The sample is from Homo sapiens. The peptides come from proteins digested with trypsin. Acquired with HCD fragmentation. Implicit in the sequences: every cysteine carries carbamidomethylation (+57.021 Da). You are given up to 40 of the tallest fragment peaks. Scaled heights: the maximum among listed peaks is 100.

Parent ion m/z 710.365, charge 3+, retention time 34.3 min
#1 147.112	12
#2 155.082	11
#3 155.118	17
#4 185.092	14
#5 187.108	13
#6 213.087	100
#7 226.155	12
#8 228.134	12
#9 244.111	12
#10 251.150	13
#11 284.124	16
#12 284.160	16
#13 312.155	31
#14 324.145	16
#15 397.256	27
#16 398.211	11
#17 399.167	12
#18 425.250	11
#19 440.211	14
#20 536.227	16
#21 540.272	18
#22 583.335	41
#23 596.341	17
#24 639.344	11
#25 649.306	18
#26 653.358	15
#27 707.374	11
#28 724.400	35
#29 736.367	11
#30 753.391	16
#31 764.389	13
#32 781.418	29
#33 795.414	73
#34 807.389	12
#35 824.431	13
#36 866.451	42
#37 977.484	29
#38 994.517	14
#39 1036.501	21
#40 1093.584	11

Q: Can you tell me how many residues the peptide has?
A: It has 19 residues.

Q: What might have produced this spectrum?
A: {"[Carbamyl]-GPKVDVNAPDVQAPDWHLK": "99%"}

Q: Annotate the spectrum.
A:
- y1, 147.112
- y3, 397.256
- y4, 583.335
- y6, 795.414
- y6^2, 398.211
- y7, 866.451
- y8, 994.517
- y9, 1093.584
- b4, 425.250
- b5, 540.272
- b6, 639.344
- b7, 753.391
- b8, 824.431
- b10, 1036.501
- y8-17, 977.484
- b3-17^2, 155.082
- b7-17, 736.367
- b8-17, 807.389
- PD-28 internal, 185.092
- PD internal, 213.087
- PK internal, 226.155
- VQ internal, 228.134
- HL internal, 251.150
- APD internal, 284.124
- PDV internal, 312.155
- WH internal, 324.145
- PDW internal, 399.167
- PDVQ internal, 440.211
- PDWH internal, 536.227
- PDWHL internal, 649.306
- PKVDVN internal, 653.358